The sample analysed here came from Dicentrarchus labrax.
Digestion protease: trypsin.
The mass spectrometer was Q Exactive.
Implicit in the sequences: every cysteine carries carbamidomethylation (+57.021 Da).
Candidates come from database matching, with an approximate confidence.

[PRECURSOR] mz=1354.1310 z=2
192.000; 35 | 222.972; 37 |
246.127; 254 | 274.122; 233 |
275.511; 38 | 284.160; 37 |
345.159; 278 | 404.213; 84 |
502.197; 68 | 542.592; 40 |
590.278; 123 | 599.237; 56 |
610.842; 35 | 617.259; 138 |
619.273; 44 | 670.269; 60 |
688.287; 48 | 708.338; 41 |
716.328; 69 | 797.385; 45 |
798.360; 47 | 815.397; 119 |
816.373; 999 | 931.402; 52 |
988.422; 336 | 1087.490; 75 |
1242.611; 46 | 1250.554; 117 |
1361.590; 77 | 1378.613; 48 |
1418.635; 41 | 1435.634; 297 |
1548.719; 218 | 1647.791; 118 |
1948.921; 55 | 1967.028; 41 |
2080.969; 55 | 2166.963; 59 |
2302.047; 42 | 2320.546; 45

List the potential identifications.
CIAPVSMSDVVLGQYVGDPEGEGEAK [secure]

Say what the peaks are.
246.13 = a(2), 274.12 = b(2), 284.16 = internal PVS, 345.16 = b(3), 404.21 = y(4), 590.28 = y(6), 617.26 = internal PVSMSD, 798.36 = y(8)-H2O, 815.40 = y(16)-H2O++, 816.37 = y(8), 931.40 = y(9), 988.42 = y(10), 1087.49 = y(11), 1250.55 = y(12), 1361.59 = y(13)-NH3, 1378.61 = y(13), 1435.63 = y(14), 1548.72 = y(15), 1647.79 = y(16), 1948.92 = y(19)

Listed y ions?
y4, y6, y8, y9, y10, y11, y12, y13, y14, y15, y16 and y19.

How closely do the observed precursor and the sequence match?
Calculated m/z 1354.1331 implies an error of -1.6 ppm.

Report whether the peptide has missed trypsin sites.
No missed sites.

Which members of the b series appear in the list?
b2 and b3.